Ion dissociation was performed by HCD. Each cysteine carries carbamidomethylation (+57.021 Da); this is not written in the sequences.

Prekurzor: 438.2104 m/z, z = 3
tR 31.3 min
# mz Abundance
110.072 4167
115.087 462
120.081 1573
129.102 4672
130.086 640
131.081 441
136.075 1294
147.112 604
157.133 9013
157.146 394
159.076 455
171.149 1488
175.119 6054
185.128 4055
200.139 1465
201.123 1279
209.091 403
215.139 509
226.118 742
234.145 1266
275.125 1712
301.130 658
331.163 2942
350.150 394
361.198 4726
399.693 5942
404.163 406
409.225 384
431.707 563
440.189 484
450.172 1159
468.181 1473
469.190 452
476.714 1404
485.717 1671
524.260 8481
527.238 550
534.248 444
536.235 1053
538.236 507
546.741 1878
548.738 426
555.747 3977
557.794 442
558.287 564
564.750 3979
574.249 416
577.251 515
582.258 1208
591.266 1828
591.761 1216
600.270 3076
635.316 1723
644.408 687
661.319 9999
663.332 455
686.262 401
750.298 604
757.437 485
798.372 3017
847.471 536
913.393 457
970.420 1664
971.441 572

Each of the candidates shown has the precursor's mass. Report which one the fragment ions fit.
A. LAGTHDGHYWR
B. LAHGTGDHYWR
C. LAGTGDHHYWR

C

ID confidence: 99%
Assignments:
mz,ion
175.12,y1 +R
361.20,y2 +W
524.26,y3 +Y
661.32,y4 +H
331.16,y4(2+)
798.37,y5 +H
399.69,y5(2+)
913.39,y6 +D
970.42,y7 +G
485.72,y7(2+)
536.24,y8(2+) +T
564.75,y9(2+) +G
600.27,y10(2+) +A
185.13,b2 +LA
476.71,b9(2+)
527.24,y8-18(2+)
555.75,y9-18(2+)
591.27,y10-18(2+)
591.76,y10-17(2+)
157.13,a2
131.08,int. GT-28
159.08,int. GT
275.13,int. HH
301.13,int. HY
350.15,int. YW
110.07,imm(H)
136.08,imm(Y)